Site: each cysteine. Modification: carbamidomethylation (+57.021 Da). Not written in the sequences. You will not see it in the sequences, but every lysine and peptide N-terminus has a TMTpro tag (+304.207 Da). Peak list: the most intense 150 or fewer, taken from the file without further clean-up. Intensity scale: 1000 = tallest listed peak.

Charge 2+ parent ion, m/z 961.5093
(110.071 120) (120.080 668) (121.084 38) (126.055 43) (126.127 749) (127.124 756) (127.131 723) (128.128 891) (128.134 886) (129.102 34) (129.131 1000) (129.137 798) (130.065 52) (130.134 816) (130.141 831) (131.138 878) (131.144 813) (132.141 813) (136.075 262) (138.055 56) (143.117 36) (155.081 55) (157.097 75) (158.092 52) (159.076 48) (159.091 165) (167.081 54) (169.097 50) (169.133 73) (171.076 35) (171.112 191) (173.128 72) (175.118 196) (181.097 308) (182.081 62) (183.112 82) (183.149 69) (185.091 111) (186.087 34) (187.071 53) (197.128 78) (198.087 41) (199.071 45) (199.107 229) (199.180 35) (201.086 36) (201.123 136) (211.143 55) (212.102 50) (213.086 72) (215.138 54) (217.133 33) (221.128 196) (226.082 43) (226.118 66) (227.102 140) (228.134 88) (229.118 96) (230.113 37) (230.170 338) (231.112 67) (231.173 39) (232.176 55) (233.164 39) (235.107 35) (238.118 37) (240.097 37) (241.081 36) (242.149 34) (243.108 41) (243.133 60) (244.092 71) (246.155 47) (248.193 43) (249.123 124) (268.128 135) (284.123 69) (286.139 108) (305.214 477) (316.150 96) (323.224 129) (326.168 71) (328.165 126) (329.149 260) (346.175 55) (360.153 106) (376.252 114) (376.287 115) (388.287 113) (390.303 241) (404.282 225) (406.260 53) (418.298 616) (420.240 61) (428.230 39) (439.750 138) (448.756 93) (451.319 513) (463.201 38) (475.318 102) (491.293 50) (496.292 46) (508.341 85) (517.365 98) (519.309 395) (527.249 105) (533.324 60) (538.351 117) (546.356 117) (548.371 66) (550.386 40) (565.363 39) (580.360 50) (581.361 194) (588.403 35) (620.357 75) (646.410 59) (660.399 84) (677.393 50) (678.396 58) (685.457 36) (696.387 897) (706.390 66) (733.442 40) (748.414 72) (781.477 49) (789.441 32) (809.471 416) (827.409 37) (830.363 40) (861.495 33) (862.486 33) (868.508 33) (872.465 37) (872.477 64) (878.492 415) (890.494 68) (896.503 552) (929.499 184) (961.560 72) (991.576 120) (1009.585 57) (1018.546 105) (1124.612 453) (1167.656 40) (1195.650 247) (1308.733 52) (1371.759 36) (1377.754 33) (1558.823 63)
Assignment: IYDLSIDALSPTFY - 0.99
PTMs: only the fixed ones; Monoisotopic mass: 1921.0045 Da; Precursor mass error: -0.3 ppm; Matched intensity: 65%; Bonds covered: 12 of 13; Protein: E3 ubiquitin-protein ligase UBR4 (Ubr4, A2AN08); Protein's organism: Mus musculus
Fragment ions: reporter at 129.131 | b3 at 696.387 | reporter at 128.128 | reporter at 128.134 | reporter at 131.138 | reporter at 130.141 | reporter at 130.134 | reporter at 131.144 | reporter at 132.141 | reporter at 129.137 | reporter at 127.124 | reporter at 126.127 | reporter at 127.131 | imm. F at 120.080 | b1 at 418.298 | b5 at 896.503 | tag ion at 305.214 | b7 at 1124.612 | b4 at 809.471 | b5-H2O at 878.492 | imm. Y at 136.075 | y2 at 329.149 | b8 at 1195.650 | a1 at 390.303 | b2 at 581.361 | internal SPT-H2O at 268.128 | internal PTF-H2O at 328.165 | b6-H2O at 991.576 | internal SPT at 286.139 | y4 at 527.249 | internal DLS at 316.150 | y1 at 182.081 | b6 at 1009.585 | internal PTF at 346.175 | b9 at 1308.733 | a4 at 781.477 | a8 at 1167.656 | imm. F 13C at 121.084 | a5 at 868.508 | b10-H2O at 1377.754

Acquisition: Organism of origin: Mus musculus. The digest was prepared with trypsin. The spectra were recorded on Orbitrap Fusion Lumos.